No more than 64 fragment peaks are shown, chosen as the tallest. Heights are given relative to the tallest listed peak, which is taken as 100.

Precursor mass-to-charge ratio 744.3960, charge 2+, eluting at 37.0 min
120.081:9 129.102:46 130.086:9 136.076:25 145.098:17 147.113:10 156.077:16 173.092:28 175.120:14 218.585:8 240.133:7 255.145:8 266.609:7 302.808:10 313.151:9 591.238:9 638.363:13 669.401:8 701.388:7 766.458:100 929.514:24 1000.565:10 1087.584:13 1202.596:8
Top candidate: TALDSAYPPTRAPK [very high]
Modified residues: none
Chemical formula: C66H106N18O21
Calculated monoisotopic mass: 1486.7780 Da
Precursor mass error: -0.4 ppm
Bond coverage: 8 of 13
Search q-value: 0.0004
Measured neutral mass: 1486.777 Da
Residues whose order the peaks leave open: T1-A2, P9-P13
Peak labels: y7 766.458, y1-H2O 129.102, b2 173.092, immonium Y 136.076, y8 929.514, a2 145.098, y10 1087.584, y9 1000.565, y1 147.113, y1-NH3 130.086, y11 1202.596, y6 669.401

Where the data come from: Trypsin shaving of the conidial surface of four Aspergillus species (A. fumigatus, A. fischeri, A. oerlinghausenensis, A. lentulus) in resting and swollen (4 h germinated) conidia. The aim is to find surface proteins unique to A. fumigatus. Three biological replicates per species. Conditions of this sample: material: conidial surface peptides (trypsin shaving); medium: potato dextrose agar. Proteins were cut into peptides with trypsin. Instrument used: Q Exactive HF.